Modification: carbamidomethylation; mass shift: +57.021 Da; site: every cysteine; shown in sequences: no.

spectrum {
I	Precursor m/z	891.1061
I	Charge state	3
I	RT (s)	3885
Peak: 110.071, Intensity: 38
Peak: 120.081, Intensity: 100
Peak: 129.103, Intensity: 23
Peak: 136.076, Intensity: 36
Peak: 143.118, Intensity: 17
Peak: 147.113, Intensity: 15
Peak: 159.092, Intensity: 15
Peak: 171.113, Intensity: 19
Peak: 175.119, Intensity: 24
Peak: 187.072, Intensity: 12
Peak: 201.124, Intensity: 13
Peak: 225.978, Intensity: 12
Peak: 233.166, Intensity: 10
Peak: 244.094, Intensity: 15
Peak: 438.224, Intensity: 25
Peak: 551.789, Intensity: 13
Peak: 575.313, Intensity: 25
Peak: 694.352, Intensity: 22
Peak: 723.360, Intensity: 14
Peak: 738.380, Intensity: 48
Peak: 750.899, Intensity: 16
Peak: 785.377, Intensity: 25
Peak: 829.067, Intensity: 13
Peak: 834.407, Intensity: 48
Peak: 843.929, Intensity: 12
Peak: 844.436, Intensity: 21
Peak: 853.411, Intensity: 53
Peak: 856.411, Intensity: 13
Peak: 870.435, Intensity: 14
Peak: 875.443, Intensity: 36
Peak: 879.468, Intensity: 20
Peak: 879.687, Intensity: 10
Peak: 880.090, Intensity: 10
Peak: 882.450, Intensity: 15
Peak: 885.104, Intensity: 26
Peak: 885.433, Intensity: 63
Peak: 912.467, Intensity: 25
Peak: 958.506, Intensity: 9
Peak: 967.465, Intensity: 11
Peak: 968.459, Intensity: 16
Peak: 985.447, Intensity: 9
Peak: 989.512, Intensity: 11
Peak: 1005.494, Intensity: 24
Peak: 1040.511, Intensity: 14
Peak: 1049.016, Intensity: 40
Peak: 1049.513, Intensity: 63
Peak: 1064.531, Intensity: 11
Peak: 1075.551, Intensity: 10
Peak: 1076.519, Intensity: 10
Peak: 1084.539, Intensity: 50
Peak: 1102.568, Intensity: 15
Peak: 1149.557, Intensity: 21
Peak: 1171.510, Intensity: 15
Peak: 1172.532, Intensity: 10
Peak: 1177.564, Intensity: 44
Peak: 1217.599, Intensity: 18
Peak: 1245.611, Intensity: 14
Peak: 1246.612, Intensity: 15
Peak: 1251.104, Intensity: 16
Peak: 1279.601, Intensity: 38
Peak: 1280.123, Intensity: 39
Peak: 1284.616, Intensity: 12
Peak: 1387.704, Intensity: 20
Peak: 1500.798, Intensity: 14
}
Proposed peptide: IGFGEASGEHWLGLDNLHYLTGER
Est. probability: 0.99
Not ruled out: none found
Modifications: none
Calculated mass: 2670.2827 Da
Bond coverage: 16 of 23
Residues the ladder does not order: G4-E5, G8-E9, G13-L14, N16-L17, L20-E23
Peaks accounted for: 175.119 y1, 575.313 y5, 738.380 y6, 875.443 y7, 438.224 y7++, 1102.568 y9, 551.789 y9++, 1217.599 y10, 1387.704 y12, 694.352 y12++, 1500.798 y13, 750.899 y13++, 843.929 y14++, 912.467 y15++, 1005.494 y17++, 1049.016 y18++, 1084.539 y19++, 1177.564 y21++, 1251.104 y22++, 834.407 y22+++, 1279.601 y23++, 853.411 y23+++, 171.113 b2, 985.447 b10, 1171.510 b11, 1284.616 b12, 785.377 b15++, 967.465 b18++, 968.459 y16-NH3++, 1040.511 y18-NH3++, 143.118 a2, 885.104 prec-H2O+++, 885.433 prec-NH3+++, 187.072 int. GE, 110.071 imm. H, 120.081 imm. F, 136.076 imm. Y, 159.092 imm. W, 844.436 y14++ 13C, 1049.513 y18++ 13C

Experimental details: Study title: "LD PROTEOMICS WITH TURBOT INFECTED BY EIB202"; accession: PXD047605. Organism: Scophthalmus maximus. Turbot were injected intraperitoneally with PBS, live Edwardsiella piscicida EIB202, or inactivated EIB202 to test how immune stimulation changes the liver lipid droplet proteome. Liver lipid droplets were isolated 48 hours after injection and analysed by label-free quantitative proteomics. Recorded for this sample: material: liver lipid droplets; time: 48 hours post-injection; treatment: PBS injection (control). The digest was prepared with trypsin. Peptides were fragmented with HCD and the spectra were recorded on Q Exactive HF.